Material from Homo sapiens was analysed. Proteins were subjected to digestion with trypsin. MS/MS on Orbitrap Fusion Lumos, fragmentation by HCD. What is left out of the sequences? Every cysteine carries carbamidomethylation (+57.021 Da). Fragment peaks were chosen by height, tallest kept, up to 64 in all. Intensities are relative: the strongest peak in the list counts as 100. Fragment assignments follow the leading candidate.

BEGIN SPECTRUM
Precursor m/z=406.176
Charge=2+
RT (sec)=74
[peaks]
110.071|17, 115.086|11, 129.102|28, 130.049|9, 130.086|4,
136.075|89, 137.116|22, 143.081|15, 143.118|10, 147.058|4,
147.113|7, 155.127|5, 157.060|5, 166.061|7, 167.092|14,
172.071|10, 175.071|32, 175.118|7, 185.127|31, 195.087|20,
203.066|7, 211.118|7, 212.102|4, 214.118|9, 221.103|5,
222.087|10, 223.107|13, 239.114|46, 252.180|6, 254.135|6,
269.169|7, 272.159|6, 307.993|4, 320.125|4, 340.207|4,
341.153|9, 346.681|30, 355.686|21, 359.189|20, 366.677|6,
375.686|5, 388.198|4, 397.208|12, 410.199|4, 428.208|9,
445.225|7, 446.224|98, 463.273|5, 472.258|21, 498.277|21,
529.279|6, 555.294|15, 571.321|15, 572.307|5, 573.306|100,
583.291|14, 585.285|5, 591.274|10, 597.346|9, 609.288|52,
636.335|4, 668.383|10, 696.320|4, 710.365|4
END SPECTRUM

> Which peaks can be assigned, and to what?
y1 at 185.127; y2 at 272.159; y3 at 359.189; y4 at 446.224; y5 at 609.288; y6 at 696.320; b2 at 203.066; y4-H2O at 428.208; y5-H2O at 591.274; a2 at 175.071; imm. Y at 136.075

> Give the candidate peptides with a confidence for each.
DSYSSSR(+10.01) [99%]

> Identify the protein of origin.
RNA-binding motif protein, X chromosome (RBMX, P38159), residues 325 to 331 (not unique: other genes encoding it, 1).

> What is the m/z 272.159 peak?
The signal at m/z 272.159 is annotated y2: the last 2 residues (SR), charge 1+.